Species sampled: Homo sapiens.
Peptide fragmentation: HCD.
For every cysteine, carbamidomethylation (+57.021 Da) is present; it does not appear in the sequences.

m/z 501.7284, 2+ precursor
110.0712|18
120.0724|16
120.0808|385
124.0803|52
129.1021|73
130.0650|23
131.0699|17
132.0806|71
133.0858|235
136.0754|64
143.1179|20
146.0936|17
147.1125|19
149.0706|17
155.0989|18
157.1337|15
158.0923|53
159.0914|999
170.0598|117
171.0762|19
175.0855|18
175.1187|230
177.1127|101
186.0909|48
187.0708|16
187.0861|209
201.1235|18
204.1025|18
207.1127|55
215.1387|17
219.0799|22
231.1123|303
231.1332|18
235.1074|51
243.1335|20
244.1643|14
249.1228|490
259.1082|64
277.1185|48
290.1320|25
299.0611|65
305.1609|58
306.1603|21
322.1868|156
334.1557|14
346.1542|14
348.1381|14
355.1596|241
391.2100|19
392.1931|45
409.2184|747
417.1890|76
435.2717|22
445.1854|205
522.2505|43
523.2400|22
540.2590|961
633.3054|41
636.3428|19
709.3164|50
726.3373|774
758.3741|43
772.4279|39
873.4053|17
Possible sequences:
- EFWMSFR	99%
Calculated mass: 1001.4429 Da | Precursor mass error: -0.7 ppm | Explained intensity: 74% | Organism: Homo sapiens | Order taken from the database: none
Assignments: 175.1187 = y(1) +R, 322.1868 = y(2) +F, 409.2184 = y(3) +S, 540.2590 = y(4) +M, 726.3373 = y(5) +W, 873.4053 = y(6) +F, 277.1185 = b(2) +EF, 158.0923 = y(1)-NH3, 305.1609 = y(2)-NH3, 391.2100 = y(3)-H2O, 392.1931 = y(3)-NH3, 522.2505 = y(4)-H2O, 709.3164 = y(5)-NH3, 355.1596 = y(5)-NH3++, 259.1082 = b(2)-H2O, 445.1854 = b(3)-H2O, 249.1228 = a(2), 207.1127 = internal-SF-CO, 219.0799 = internal-MS, 235.1074 = internal-SF, 306.1603 = internal-FW-CO, 334.1557 = internal-FW, 120.0808 = F immonium, 159.0914 = W immonium